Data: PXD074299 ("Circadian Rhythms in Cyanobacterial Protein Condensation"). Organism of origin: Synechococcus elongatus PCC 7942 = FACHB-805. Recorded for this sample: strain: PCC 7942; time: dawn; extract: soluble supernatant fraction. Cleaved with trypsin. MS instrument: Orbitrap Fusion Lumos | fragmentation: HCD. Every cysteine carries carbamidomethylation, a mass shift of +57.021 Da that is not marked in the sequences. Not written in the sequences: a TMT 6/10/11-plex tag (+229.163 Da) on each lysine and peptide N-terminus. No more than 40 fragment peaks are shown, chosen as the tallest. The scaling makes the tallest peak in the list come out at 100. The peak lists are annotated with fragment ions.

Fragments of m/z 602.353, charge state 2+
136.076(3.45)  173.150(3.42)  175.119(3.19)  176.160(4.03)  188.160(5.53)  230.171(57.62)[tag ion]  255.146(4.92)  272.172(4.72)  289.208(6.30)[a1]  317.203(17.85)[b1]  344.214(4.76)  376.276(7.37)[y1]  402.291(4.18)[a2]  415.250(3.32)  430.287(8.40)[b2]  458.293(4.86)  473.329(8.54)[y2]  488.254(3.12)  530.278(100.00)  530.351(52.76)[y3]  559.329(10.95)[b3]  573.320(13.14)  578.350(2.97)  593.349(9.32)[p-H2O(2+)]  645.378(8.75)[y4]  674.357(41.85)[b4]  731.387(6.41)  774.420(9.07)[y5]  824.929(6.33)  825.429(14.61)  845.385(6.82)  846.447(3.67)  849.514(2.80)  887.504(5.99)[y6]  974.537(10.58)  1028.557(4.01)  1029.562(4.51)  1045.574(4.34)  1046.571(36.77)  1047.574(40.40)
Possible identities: {"SLEDGPK": "firm, 99%"}
Formula: C47[13C]8H92N10[15N]2O17 | Theoretical neutral mass: 1202.6912 Da | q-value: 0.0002 | From protein: Anti-sigma factor antagonist (Synpcc7942_2121, Q31LB8) | Taxon: Synechococcus elongatus | Neutral mass: 1202.691 Da | Order taken from the database: none